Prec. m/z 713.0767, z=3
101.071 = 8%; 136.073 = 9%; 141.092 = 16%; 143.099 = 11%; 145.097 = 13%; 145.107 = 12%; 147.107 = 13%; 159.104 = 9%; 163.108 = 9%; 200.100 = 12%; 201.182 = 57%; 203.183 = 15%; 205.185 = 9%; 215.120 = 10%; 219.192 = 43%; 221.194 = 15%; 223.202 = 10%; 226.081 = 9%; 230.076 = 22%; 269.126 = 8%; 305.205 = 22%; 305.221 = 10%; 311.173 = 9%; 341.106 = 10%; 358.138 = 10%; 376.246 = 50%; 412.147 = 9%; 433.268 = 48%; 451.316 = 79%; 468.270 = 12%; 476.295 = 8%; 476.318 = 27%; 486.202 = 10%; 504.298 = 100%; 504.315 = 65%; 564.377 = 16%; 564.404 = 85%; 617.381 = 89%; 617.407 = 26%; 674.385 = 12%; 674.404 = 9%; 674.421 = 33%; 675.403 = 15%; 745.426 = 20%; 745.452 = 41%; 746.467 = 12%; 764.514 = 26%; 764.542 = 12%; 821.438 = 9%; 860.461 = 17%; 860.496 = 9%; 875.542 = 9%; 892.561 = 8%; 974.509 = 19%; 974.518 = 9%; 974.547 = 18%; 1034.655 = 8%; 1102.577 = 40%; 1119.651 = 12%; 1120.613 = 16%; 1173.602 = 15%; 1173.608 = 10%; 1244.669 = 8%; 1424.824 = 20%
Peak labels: 451.316 = y1; 564.404 = y2; 764.514 = y4; 892.561 = y5; 1034.655 = y7; 376.246 = b1; 433.268 = b2; 504.315 = b3; 617.381 = b4; 674.421 = b5; 745.452 = b6; 974.518 = b8; 1102.577 = b9; 1173.608 = b10; 1244.669 = b11; 875.542 = y5-NH3; 476.318 = a3; 200.100 = int(QA); 230.076 = int(NN[+0.9840]); 358.138 = int(NN[+0.9840]Q); 101.071 = imm(Q)
Potential peptides:
* [+304.2054]-AGAIGANN[+0.9840]QAAQSILK[+304.2054] as its M+1 isotope [90%]
Modified residues: an iTRAQ 8-plex tag on the N-terminus, deamidation on N8 and an iTRAQ 8-plex tag on K16; Chemical formula: C78[13C]14H158N26[15N]2O29; Calculated monoisotopic mass: 2135.2160 Da; Intensity explained: 49%; Cleavages seen: 13 of 15; Protein match: Proteasome alpha-type subunits domain-containing protein (Ahy_B02g061349, A0A445AKS9); Residues: 242-257

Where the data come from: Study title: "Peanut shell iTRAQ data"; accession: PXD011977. The sample was taken from Arachis hypogaea. Sample conditions: run type: fraction series; material: shell; extract: high-pH reversed-phase peptide fraction; itraq channels: mixed treatment conditions. Peptides were produced with trypsin as the protease. Mass spectrometer used: TripleTOF 5600.